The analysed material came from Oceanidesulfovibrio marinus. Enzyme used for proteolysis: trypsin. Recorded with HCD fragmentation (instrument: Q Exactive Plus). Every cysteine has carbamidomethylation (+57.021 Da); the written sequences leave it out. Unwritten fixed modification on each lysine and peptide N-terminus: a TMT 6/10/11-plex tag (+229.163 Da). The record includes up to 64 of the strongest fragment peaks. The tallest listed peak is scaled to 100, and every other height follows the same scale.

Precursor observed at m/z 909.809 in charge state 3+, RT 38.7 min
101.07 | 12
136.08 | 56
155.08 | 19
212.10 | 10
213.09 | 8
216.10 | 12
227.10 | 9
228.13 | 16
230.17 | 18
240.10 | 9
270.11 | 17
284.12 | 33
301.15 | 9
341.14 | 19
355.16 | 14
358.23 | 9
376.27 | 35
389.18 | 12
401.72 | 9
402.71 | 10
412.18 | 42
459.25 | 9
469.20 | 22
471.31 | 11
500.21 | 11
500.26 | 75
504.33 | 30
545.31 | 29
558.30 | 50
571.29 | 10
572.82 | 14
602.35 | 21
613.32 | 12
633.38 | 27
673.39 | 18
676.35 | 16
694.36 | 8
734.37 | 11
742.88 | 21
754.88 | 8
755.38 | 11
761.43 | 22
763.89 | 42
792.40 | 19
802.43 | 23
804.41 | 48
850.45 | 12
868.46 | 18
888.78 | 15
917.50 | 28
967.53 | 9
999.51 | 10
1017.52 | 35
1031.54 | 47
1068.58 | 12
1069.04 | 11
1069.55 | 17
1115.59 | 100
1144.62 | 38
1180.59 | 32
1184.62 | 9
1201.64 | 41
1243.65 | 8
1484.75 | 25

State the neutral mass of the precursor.
2726.405 Da, which is the difference m/z − 1.00728 multiplied by 3.

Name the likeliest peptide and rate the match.
VTDMQLNLGPGEQPEQQEQK, high

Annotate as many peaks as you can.
101.07 Imm-Q, 155.08 GP internal, 212.10 GPG internal, 227.10 PE internal, 228.13 LN internal, 230.17 whole tag, 284.12 PGE internal, 341.14 GPGE internal, 355.16 EQP internal, 376.27 y1, 412.18 PGEQ internal, 504.33 y2, 545.31 b3, 558.30 y7^2, 613.32 y8-H2O^2, 633.38 y3, 676.35 b4, 754.88 y11-H2O^2, 755.38 y11-NH3^2, 761.43 y4, 763.89 y11^2, 792.40 y12^2, 804.41 b5, 917.50 b6, 1017.52 y16-H2O^2, 1031.54 b7, 1115.59 y7, 1144.62 b8, 1184.62 b9-NH3, 1201.64 b9, 1243.65 y8, 1484.75 b12

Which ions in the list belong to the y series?
y1, y2, y3, y4, y7, y8, y11 and y12.

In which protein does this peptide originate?
Type IV pilus assembly protein PilM (DQK91_13395, A0A6P1ZGK6), residues 553 to 572.